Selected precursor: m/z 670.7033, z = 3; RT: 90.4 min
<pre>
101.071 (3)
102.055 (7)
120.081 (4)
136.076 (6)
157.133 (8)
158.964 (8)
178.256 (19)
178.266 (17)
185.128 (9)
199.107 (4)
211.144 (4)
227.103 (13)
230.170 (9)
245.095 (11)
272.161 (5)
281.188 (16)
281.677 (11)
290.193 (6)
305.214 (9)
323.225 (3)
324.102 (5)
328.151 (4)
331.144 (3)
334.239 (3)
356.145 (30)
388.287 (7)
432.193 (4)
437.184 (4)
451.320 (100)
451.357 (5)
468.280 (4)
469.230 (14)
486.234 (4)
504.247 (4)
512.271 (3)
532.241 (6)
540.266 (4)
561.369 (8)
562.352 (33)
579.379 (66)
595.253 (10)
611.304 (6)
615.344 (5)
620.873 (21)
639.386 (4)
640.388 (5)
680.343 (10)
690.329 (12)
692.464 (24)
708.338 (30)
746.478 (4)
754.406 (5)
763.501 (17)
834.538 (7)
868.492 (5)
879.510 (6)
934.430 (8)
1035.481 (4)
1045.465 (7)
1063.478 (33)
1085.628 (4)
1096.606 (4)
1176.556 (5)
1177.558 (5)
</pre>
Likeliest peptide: TGLC[Carbamidomethyl]YLPEELAALQK[TMTpro]
Confidence: confident
PTMs: carbamidomethylation on C4 and a TMTpro tag on K15
Molecular formula: C84[13C]7H149N19[15N]2O27S
Monoisotopic mass: 2009.0828 Da
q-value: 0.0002
Species: Mus musculus
Residues whose order the peaks leave open: T1-L3, P7-E8
Assignments:
  101.071 immonium Q
  102.055 immonium E
  136.076 immonium Y
  157.133 internal-LA-CO
  185.128 internal-LA
  199.107 internal-PE-CO
  211.144 internal-LP
  227.103 internal-PE
  272.161 b(3)
  281.677 y(2)-NH3^2+
  290.193 y(2)^2+
  305.214 tag ion
  324.102 internal-C[Carbamidomethyl]Y
  331.144 internal-GLC[Carbamidomethyl]
  356.145 internal-PEE
  432.193 b(4)
  437.184 internal-LC[Carbamidomethyl]Y
  451.320 y(1)
  469.230 internal-LPEE
  540.266 internal-PEELA
  561.369 y(2)-H2O
  562.352 y(2)-NH3
  579.379 y(2)
  595.253 b(5)
  611.304 internal-PEELAA
  680.343 a(6)
  690.329 b(6)-H2O
  692.464 y(3)
  708.338 b(6)
  746.478 y(4)-NH3
  763.501 y(4)
  834.538 y(5)
  934.430 b(8)
  1035.481 a(9)
  1045.465 b(9)-H2O
  1063.478 b(9)
  1176.556 b(10)
  1177.558 b(10) iso1

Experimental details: Sample organism: Mus musculus. Sample details: material: heart. The digest was prepared with trypsin. The instrument in this experiment was Orbitrap Fusion Lumos; ions were fragmented by HCD.